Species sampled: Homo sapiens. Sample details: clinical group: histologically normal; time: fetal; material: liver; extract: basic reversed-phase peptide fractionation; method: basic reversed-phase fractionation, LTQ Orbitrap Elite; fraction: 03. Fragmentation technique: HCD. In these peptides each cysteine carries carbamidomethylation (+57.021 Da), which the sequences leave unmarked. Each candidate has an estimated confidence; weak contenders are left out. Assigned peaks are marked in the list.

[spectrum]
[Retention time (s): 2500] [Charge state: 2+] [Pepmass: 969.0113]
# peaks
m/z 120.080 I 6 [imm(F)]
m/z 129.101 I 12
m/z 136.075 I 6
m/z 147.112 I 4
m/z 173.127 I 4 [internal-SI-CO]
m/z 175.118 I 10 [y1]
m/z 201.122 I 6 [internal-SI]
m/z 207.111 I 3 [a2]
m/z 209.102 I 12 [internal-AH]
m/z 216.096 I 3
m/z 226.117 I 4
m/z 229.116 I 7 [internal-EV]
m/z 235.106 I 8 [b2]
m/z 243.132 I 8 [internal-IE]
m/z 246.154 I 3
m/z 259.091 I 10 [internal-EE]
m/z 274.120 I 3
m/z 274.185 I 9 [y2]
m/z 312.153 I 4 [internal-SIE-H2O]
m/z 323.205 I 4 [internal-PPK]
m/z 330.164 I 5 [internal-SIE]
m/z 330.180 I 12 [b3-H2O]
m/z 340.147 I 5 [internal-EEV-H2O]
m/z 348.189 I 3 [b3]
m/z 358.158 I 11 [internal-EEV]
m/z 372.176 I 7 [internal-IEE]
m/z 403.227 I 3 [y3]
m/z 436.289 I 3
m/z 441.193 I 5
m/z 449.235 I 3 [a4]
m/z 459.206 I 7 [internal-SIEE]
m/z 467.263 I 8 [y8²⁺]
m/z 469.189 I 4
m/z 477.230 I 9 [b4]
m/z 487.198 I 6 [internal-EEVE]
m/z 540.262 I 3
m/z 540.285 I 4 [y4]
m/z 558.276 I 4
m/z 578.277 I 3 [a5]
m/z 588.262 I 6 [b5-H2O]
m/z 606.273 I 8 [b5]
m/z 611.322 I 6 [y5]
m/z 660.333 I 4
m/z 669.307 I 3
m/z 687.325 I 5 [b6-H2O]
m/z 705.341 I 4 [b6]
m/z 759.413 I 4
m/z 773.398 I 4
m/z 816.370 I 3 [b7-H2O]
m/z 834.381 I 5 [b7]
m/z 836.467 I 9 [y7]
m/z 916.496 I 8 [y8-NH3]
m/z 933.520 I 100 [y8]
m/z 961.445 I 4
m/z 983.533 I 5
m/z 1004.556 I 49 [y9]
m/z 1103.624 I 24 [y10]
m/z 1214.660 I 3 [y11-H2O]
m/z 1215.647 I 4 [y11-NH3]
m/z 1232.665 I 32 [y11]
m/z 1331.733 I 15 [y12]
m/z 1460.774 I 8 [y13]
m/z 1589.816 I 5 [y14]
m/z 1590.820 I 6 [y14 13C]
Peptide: FSIEEVEVAPPKAHEVR
How sure: confident, 99%
PTMs: none; Elemental formula: C87H137N23O27; Theoretical neutral mass: 1936.0054 Da; Error: +1.4 ppm; Precursor neutral mass: 1936.008 Da; Order not fixed by the main ion series: F1-S2, P11-K12